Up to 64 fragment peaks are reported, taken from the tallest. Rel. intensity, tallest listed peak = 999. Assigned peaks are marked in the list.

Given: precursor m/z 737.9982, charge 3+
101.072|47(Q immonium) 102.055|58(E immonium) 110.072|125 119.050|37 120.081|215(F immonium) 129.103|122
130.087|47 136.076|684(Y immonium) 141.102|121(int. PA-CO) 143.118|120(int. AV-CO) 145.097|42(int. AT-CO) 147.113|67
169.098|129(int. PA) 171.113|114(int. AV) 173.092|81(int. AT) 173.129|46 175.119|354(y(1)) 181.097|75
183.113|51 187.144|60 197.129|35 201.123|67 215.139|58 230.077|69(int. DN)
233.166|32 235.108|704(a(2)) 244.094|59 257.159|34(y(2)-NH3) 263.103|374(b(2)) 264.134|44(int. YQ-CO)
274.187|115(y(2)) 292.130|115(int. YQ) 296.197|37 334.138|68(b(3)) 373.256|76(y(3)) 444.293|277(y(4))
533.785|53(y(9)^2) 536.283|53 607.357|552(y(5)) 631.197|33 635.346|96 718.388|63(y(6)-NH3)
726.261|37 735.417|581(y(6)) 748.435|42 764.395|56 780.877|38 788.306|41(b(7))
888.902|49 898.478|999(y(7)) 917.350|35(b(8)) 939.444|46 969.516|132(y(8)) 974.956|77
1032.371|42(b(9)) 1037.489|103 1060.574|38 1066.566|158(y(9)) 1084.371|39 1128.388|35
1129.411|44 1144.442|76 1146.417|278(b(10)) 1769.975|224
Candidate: DFATSELEDNPAYQYAVVR with an aluminium ion in place of three protons (+23.958 Da) (unlocalised) (probable, 90%)
Source protein: Glucose-6-phosphate isomerase (pgi, P80860) | Location: 239-257 | Measured neutral mass: 2210.973 Da

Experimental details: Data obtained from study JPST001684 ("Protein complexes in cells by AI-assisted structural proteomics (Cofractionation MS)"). Organism(s): Bacillus subtilis subsp. subtilis str. 168. The sample: strain: 168. Protease for the digest: trypsin. These spectra were measured on Q Exactive.